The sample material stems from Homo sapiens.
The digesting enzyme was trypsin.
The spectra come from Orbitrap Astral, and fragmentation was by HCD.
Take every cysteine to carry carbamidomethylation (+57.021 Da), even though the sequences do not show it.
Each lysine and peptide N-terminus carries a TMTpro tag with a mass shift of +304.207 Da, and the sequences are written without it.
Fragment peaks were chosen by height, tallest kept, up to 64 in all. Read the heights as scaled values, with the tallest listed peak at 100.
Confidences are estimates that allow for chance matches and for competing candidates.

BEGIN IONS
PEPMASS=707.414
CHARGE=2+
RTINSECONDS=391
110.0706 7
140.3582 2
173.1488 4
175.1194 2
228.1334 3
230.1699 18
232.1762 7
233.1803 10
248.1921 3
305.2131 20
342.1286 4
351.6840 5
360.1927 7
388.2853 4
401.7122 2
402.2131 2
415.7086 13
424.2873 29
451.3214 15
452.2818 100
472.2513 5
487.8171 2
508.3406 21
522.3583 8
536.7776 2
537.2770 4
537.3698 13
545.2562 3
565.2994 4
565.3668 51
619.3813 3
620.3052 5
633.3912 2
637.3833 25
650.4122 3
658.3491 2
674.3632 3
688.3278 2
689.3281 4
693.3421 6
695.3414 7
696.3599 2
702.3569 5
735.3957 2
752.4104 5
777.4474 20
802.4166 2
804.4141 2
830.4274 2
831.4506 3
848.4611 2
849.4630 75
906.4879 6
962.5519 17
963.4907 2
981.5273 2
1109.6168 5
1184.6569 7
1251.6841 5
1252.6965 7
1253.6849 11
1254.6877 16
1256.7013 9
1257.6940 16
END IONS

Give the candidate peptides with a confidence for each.
FLPDEGK
Match confidence: near certain, 99%

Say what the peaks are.
305.2131 [intact tag], 342.1286 [internal-PDE], 424.2873 [a1], 451.3214 [y1], 452.2818 [b1], 508.3406 [y2], 537.3698 [a2], 565.3668 [b2], 637.3833 [y3], 752.4104 [y4], 777.4474 [b4], 831.4506 [y5-H2O], 849.4630 [y5], 906.4879 [b5], 962.5519 [y6]